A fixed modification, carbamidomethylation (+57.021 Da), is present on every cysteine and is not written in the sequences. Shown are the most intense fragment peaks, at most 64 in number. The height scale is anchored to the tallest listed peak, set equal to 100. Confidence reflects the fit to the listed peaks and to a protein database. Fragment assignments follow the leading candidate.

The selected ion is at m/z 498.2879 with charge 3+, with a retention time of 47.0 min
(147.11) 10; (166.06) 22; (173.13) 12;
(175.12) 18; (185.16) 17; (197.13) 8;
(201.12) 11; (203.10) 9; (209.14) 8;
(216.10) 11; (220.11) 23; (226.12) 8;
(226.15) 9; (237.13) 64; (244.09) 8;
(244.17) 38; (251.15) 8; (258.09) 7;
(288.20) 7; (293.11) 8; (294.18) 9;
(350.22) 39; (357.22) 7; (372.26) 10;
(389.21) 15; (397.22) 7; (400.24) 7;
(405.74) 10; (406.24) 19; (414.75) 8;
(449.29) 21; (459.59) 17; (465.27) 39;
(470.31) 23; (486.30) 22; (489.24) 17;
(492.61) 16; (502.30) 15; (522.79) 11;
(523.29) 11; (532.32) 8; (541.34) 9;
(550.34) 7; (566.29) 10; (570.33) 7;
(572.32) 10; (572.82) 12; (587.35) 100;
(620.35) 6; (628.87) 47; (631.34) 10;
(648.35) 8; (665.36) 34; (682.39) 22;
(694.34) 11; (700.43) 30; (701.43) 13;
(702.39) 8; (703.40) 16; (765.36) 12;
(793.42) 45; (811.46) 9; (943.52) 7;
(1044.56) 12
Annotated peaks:
587.35  y5
237.13  b2
628.87  y11++
793.42  b7
350.22  b3
465.27  y12+++
244.17  y2
665.36  b6
700.43  y6
486.30  y4
449.29  b4
406.24  y7-NH3++
492.61  parent-NH3+++
1044.56  y9
572.82  y10++ isotope
173.13  int VT-CO
201.12  int VT
522.79  y9++
216.10  int TN
405.74  y7-H2O++
572.32  y10++
147.11  y1
372.26  y3
226.15  y2-H2O
294.18  y5++
811.46  y7-NH3
209.14  a2
251.15  int HL
532.32  b5-H2O
244.09  int DQ
414.75  y7++
943.52  y8
397.22  b7++
570.33  y5-NH3
550.34  b5
620.35  y11-NH3++
Potential peptides:
1. VHLVTDQLTNKPK, probability 99%
Mods: none; Mass error: +0.6 ppm; Intensity explained: 67%; Cleavages seen: 12 of 12; Precursor neutral mass: 1491.842 Da; Residues whose order the peaks leave open: none
Looks chimeric with: VVHQEGDVEIVDR, charge 3, m/z 498.92; its peaks: y1 175.12, y3 389.21, y4 502.30, y5 631.34, b7 765.36

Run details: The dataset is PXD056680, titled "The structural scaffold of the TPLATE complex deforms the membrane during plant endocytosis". Species of origin: Arabidopsis thaliana. The study determines the structure and flexibility of the plant TPLATE endocytic complex by integrative structural approaches including crosslinking mass spectrometry. Protease: trypsin.